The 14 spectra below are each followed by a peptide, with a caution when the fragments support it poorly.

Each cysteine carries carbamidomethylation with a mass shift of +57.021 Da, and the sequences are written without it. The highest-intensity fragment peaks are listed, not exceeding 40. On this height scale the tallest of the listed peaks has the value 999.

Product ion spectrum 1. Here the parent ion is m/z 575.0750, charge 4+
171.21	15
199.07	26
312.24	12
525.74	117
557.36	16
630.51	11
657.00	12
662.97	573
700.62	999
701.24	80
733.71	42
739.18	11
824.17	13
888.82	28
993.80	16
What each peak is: 199.07 (b2), 312.24 (b3), 525.74 (b10 2+), 662.97 (y17 3+), 700.62 (y18 3+), 733.71 (y19 3+), 888.82 (y15 2+)
Best match: VVLPLEGLIDMDKEISRLEK
How sure: 0.90
Alternative assignments: none close

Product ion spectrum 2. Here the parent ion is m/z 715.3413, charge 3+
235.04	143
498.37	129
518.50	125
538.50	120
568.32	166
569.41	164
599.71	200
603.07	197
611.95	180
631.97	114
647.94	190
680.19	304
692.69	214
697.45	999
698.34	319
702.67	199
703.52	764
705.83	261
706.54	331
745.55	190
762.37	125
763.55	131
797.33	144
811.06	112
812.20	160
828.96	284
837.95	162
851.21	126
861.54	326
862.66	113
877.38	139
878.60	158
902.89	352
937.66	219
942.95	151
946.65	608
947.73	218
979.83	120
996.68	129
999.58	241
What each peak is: 235.04 (b2), 603.07 (y11 2+), 703.52 (y13 2+), 745.55 (y14-H2O 2+), 828.96 (b16 2+), 877.38 (b17-H2O 2+), 942.95 (b18 2+), 946.65 (y18-H2O 2+), 999.58 (b19 2+)
Best match: SFSSNNTTTNTSSNNVDILK
How sure: 0.90
Alternative assignments: none close

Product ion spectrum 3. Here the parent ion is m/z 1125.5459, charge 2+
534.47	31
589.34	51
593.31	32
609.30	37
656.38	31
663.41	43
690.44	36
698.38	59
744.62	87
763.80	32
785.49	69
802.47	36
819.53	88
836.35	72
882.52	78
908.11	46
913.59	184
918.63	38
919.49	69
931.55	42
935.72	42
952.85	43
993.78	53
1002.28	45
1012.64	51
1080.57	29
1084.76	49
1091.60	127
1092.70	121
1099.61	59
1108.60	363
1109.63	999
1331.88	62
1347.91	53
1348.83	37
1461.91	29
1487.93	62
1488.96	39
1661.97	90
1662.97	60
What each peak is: 589.34 (y5), 744.62 (y13 2+), 908.11 (y16 2+), 919.49 (b8), 1002.28 (y18 2+), 1331.88 (y12), 1347.91 (b12), 1348.83 (b12 isotope), 1461.91 (b13), 1487.93 (y13), 1488.96 (y13 isotope), 1661.97 (b15), 1662.97 (b15 isotope)
Best match: SCSTVIDRPMTVNTVNNDVK
How sure: 0.90
Alternative assignments: none close

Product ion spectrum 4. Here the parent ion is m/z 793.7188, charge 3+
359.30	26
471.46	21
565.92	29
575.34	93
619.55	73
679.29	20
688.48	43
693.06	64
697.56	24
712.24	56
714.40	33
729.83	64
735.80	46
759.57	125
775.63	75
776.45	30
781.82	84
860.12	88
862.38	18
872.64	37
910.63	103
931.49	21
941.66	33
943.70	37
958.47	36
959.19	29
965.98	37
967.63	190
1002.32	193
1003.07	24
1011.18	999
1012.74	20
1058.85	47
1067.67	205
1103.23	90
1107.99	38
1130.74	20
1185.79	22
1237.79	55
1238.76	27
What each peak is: 359.30 (b4), 565.92 (y10 2+), 860.12 (y15 2+), 910.63 (y16 2+), 931.49 (y8), 958.47 (y17-H2O 2+), 967.63 (y17 2+), 1002.32 (y18-H2O 2+ or y18-NH3 2+), 1011.18 (y18 2+), 1067.67 (y19 2+), 1103.23 (y20 2+), 1130.74 (y10)
Best match: SSAISNTMICALAQHNYELAGK
How sure: 0.90
Alternative assignments: none close

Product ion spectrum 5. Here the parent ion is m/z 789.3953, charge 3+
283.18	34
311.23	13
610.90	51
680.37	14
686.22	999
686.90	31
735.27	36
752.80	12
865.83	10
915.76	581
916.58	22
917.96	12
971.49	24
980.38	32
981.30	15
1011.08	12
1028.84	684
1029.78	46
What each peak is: 283.18 (a2), 311.23 (b2), 610.90 (y15 3+), 686.22 (y17 3+), 735.27 (y18 3+), 915.76 (y15 2+), 980.38 (y16 2+), 1028.84 (y17 2+)
Best match: YFPEPDIVPLYIDDAWKER
How sure: 0.60
Alternative assignments: none close

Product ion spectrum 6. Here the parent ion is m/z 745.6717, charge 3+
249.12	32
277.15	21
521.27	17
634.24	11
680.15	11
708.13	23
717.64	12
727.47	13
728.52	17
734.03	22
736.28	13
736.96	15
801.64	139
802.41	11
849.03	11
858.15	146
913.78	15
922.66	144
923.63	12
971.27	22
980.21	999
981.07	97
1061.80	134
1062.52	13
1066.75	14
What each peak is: 249.12 (a2), 277.15 (b2), 708.13 (y17 3+), 801.64 (y13 2+), 858.15 (y14 2+), 922.66 (y15 2+), 980.21 (y16 2+), 1061.80 (y17 2+)
Best match: LYDEINEDEMTSEDYLKK
How sure: 0.90
Alternative assignments: none close

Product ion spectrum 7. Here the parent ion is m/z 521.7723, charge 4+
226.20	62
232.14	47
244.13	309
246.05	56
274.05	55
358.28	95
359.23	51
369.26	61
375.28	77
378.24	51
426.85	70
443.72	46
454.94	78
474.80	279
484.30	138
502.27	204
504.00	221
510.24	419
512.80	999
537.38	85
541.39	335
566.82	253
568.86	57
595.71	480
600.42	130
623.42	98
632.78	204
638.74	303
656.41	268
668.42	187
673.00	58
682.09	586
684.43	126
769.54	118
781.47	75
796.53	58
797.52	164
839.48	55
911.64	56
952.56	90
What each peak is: 232.14 (y2), 378.24 (y10 3+), 474.80 (y8 2+), 510.24 (y9 2+), 566.82 (y10 2+), 568.86 (b11 2+), 595.71 (y16 3+), 623.42 (y11 2+), 638.74 (y17 3+), 839.48 (b8), 952.56 (b9)
Best match: GIEPNKAEIIAFNGNFHGR
How sure: 0.90
Alternative assignments: none close

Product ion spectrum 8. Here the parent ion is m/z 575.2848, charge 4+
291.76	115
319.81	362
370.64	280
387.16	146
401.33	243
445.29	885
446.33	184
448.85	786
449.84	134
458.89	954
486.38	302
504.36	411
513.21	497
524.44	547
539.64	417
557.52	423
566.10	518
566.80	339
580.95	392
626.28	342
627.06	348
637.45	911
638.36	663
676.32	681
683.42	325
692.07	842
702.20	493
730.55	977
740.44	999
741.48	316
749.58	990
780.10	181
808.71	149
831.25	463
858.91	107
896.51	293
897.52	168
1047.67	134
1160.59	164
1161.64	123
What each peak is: 291.76 (y5 2+), 319.81 (b6 2+), 370.64 (y7 2+), 401.33 (b7 2+), 445.29 (y4), 446.33 (y4 isotope), 448.85 (y9 2+), 458.89 (b8 2+), 513.21 (y10 2+), 524.44 (b9 2+), 539.64 (b15 3+), 580.95 (b10 2+), 626.28 (y12 2+), 637.45 (b11 2+), 676.32 (y18 3+), 683.42 (y6), 692.07 (y13 2+), 702.20 (b12 2+), 730.55 (b13 2+), 740.44 (y7), 741.48 (y7 isotope), 749.58 (y14 2+), 780.10 (b14 2+), 808.71 (b15 2+), 831.25 (y15 2+), 858.91 (b16 2+), 896.51 (y9), 897.52 (y9 isotope), 1047.67 (b9), 1160.59 (b10), 1161.64 (b10 isotope)
Best match: SGKVEHYDMIIEGVGTHPNSK
How sure: 0.99
Alternative assignments: none close

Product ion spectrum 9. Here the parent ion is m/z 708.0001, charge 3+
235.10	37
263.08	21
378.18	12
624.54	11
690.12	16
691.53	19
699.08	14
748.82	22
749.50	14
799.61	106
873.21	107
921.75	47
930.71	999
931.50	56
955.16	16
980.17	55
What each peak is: 235.10 (a2), 263.08 (b2), 378.18 (b3), 748.82 (y12 2+), 799.61 (y13 2+), 873.21 (y14 2+), 930.71 (y15 2+)
Best match: YVDFTDYEQVEKEITDK
How sure: 0.90
Alternative assignments: none close

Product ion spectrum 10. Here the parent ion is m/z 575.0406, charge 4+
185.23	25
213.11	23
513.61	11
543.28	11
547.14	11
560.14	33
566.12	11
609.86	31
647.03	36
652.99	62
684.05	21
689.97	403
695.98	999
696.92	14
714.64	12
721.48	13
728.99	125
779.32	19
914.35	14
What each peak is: 185.23 (a2), 213.11 (b2), 609.86 (y16 3+), 689.97 (y18-H2O 3+), 695.98 (y18 3+), 728.99 (y19 3+)
Best match: LVEENGVEHEGELDRYPLAK
How sure: 0.90
Alternative assignments: none close

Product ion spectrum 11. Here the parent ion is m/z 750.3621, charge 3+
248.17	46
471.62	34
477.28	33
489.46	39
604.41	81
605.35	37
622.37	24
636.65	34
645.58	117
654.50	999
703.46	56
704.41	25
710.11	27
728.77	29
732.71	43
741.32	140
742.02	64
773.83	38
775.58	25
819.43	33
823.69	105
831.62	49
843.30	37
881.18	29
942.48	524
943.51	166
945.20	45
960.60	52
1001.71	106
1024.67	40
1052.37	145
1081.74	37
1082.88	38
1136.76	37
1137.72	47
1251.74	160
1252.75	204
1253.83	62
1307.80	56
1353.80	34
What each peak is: 248.17 (y2), 489.46 (y4), 604.41 (y5), 605.35 (y5 isotope), 645.58 (b11 2+ or y11-H2O 2+), 654.50 (y11 2+), 703.46 (y6), 704.41 (y6 isotope), 710.11 (b12 2+), 732.71 (y13 2+), 773.83 (b13 2+), 823.69 (b14 2+), 831.62 (y7), 843.30 (b7), 881.18 (b15 2+), 942.48 (b8), 945.20 (b16 2+), 960.60 (y8), 1001.71 (b17 2+), 1052.37 (b18 2+), 1307.80 (y11)
Best match: DIHYQEGVPSYEQVDQLTK
How sure: 0.99
Alternative assignments: none close

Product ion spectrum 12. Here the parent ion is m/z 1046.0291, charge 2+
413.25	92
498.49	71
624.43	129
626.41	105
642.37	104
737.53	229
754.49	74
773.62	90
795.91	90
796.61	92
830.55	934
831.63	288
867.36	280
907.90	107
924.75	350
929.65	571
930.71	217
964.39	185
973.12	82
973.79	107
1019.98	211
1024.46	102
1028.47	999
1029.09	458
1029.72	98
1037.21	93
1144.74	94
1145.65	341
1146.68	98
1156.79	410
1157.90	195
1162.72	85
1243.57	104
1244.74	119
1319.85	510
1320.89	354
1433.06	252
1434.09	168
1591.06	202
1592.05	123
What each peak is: 413.25 (b4-NH3), 498.49 (y4), 626.41 (y5), 642.37 (b7-NH3), 754.49 (b8-H2O), 773.62 (y6), 795.91 (y14 2+), 830.55 (y7), 831.63 (y7 isotope), 867.36 (y16 2+), 924.75 (y17 2+), 929.65 (y8), 930.71 (y8 isotope), 973.12 (b18 2+ or y18-H2O 2+), 1037.21 (precursor-H2O 2+), 1144.74 (b11-H2O), 1145.65 (b11-NH3), 1146.68 (b11-NH3 isotope), 1156.79 (y10), 1157.90 (y10 isotope), 1162.72 (b11), 1244.74 (b12-NH3), 1319.85 (y11), 1320.89 (y11 isotope), 1433.06 (y12), 1434.09 (y12 isotope), 1591.06 (y14), 1592.05 (y14 isotope)
Best match: QDDAAGTLYNIVGFQTHLK
How sure: 0.99
Alternative assignments: none close

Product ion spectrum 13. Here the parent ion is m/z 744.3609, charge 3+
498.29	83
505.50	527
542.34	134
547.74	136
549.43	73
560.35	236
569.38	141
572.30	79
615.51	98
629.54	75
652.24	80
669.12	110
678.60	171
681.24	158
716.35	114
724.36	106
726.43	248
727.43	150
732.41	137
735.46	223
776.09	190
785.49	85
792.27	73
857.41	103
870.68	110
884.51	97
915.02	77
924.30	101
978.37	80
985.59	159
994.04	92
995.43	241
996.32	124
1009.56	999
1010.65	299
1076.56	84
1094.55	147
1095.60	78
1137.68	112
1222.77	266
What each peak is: 505.50 (y9 2+), 547.74 (b10 2+), 549.43 (y5), 560.35 (y10-H2O 2+), 569.38 (y10 2+), 681.24 (b6), 732.41 (y7-NH3), 776.09 (y14 2+), 792.27 (b7-NH3), 857.41 (y15 2+), 870.68 (b16 2+), 978.37 (b9-NH3), 995.43 (b9), 996.32 (b9 isotope), 1009.56 (y9), 1010.65 (y9 isotope), 1076.56 (b10-H2O), 1094.55 (b10), 1095.60 (b10 isotope), 1137.68 (y10)
Best match: LTDMGYQEGVQPYAEGVFVK
How sure: 0.90
Alternative assignments: none close

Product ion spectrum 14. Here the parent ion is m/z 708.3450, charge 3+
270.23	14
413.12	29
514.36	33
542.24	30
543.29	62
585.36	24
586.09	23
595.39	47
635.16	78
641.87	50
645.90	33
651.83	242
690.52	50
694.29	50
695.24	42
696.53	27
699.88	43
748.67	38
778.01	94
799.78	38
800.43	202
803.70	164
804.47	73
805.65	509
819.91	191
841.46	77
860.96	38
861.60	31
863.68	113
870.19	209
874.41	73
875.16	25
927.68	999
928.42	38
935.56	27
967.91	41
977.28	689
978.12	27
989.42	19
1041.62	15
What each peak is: 270.23 (b3), 514.36 (b5), 585.36 (y10 2+), 595.39 (y5), 635.16 (y11 2+), 641.87 (b12 2+), 651.83 (y17 3+), 694.29 (y6), 805.65 (y14 2+), 841.46 (y7), 870.19 (y15 2+), 927.68 (y16 2+), 977.28 (y17 2+), 1041.62 (y9)
Best match: GLVDEPEDVKEAFVTESMK
How sure: 0.99
Alternative assignments: none close

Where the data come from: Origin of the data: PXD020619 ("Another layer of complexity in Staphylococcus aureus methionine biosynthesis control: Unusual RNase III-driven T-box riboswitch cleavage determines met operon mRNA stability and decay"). Material from Staphylococcus aureus subsp. aureus str. Newman was analysed. Digestion: trypsin. Fragment m/z values are accurate only to about 0.5.